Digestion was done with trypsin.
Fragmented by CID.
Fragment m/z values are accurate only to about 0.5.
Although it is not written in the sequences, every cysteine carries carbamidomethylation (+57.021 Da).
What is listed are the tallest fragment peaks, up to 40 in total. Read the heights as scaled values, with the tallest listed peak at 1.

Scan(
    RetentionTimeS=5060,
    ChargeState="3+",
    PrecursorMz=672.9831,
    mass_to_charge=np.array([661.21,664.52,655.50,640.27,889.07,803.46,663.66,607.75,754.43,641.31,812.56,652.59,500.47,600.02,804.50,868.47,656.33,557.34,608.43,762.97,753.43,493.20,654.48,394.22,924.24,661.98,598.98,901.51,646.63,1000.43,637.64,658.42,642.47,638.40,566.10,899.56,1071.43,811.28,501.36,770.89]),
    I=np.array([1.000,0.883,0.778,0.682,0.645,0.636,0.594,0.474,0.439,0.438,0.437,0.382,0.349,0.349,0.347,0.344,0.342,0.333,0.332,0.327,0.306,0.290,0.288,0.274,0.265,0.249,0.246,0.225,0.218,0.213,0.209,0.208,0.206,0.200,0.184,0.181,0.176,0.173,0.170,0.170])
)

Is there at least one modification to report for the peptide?
No, none to report.

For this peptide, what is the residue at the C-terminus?
The residue is lysine (K).

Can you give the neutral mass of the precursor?
Multiplying (m/z − 1.00728) by 3 gives a neutral mass of 2015.927 Da.

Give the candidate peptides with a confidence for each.
VALKEDPDMNTYFVSCK, probability 0.99

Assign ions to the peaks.
394.22 y3, 493.20 y4, 640.27 y5, 924.24 y15++, 753.43 b7, 868.47 b8, 500.47 b9++, 557.34 b10++, 607.75 b11++, 762.97 b13++, 812.56 b14++, 1000.43 y8-H2O, 598.98 b11-H2O++, 803.46 y6 or y13++

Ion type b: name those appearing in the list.
b7, b8, b9, b10, b11, b13 and b14.

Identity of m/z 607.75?
At m/z 607.75 the ion is b11++, which denotes the first 11 residues (VALKEDPDMNT), charge 2+.